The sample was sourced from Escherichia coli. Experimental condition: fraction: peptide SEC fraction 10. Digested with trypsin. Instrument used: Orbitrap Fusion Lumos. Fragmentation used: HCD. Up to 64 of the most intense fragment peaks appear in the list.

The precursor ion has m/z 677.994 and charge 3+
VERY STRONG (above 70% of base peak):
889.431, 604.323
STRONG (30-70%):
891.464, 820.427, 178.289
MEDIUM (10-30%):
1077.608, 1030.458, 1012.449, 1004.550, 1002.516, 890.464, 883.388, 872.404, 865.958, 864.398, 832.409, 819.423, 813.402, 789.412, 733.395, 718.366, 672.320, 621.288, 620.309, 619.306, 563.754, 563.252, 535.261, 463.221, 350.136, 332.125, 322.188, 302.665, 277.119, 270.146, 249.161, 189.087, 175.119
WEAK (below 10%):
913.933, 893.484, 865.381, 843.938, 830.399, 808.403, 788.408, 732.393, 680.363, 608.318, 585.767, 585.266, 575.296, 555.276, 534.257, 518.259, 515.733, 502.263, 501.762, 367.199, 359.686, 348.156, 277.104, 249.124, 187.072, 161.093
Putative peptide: TSVSTFMEFIGNNPNAFR [99%]
Monoisotopic mass: 2030.9520 Da | Explained intensity: 46% | Bonds covered: 9 of 17 | From protein: HTH-type transcriptional repressor FabR (fabR, Q7A964)
Ions assigned: 161.093 = a2, 175.119 = y1, 189.087 = b2, 249.124 = internal-TF, 270.146 = b3-H2O, 277.119 = internal-EF, 302.665 = y5++, 322.188 = y2, 359.686 = y6++, 501.762 = y9++, 502.263 = y9++ isotope, 575.296 = y10++, 604.323 = y5, 672.320 = precursor-NH3+++, 718.366 = y6, 832.409 = y7, 864.398 = y15-NH3++, 865.381 = b8-H2O, 872.404 = y8-NH3, 883.388 = b8, 889.431 = y8, 913.933 = y16-NH3++, 1002.516 = y9, 1012.449 = b9-H2O, 1030.458 = b9